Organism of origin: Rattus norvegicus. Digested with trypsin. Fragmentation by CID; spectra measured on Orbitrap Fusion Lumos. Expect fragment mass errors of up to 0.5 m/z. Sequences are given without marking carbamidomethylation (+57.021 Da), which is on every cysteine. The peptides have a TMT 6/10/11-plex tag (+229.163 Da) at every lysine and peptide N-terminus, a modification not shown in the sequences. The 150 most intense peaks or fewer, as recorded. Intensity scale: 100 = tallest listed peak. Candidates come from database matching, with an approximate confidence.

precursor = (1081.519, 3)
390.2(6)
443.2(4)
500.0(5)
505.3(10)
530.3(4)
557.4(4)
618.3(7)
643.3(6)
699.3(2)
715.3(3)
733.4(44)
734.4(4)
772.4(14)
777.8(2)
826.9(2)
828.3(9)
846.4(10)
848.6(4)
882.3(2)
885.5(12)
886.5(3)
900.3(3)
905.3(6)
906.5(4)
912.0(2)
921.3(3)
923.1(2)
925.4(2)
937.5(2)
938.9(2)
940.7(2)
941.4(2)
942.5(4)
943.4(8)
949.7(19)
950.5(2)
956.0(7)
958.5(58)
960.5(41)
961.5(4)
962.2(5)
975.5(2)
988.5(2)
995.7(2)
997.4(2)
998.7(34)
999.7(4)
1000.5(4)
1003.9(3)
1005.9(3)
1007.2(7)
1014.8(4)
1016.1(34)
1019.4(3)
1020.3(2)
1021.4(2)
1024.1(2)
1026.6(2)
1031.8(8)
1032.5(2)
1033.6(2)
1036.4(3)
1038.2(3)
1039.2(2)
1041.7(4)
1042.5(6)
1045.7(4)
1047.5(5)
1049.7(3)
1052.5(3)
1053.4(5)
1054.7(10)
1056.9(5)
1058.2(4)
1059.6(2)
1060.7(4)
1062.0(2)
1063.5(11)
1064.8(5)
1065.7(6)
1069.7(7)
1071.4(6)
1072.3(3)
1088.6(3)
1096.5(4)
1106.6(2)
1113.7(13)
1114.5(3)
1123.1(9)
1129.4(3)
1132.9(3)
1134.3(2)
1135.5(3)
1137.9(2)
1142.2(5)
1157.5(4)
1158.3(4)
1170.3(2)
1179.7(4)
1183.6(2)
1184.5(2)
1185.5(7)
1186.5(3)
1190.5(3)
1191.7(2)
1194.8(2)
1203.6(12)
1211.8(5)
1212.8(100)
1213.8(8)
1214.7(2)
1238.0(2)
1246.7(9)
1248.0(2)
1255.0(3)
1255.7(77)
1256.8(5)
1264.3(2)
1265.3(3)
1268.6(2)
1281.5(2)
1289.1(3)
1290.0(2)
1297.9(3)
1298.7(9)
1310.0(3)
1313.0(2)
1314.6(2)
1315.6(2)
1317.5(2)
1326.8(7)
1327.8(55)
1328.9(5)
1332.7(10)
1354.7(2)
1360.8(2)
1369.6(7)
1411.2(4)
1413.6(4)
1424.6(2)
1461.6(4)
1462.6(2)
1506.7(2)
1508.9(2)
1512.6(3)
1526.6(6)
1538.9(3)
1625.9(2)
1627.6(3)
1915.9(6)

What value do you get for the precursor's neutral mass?
Result 3241.535 Da; calc: (m/z − 1.00728) × 3.

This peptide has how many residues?
27 amino acid residues.

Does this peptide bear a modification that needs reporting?
No.

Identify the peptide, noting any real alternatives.
SNVIELLDVDPNDQEEDGANIDLDSQR
Conf.: 99%
Could also be: none close

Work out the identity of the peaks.
390.2: y3
505.3: y4
618.3: y5
733.4: y6
846.4: y7
960.5: y8
1088.6: y10
1203.6: y11
1332.7: y12
1915.9: y17
958.5: y17^2+
1016.1: y18^2+
1065.7: y19^2+
1123.1: y20^2+
1179.7: y21^2+
530.3: b3
772.4: b5
885.5: b6
998.7: b7
1113.7: b8
1212.8: b9
1327.8: b10
1538.9: b12
956.0: b15^2+
1255.7: b21^2+
942.5: y8-18
949.7: y17-18^2+
1246.7: b21-18^2+
734.4: y6 isotope
886.5: b6 isotope
961.5: y8 isotope
999.7: b7 isotope
1213.8: b9 isotope
1328.9: b10 isotope

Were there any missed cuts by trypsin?
None present.

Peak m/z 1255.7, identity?
The peak at m/z 1255.7 belongs to b21^2+, i.e. the first 21 residues (SNVIELLDVDPNDQEEDGANI), charge 2+.

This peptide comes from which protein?
26S proteasome regulatory subunit 6A (Psmc3, Q63569), residues 91 to 117.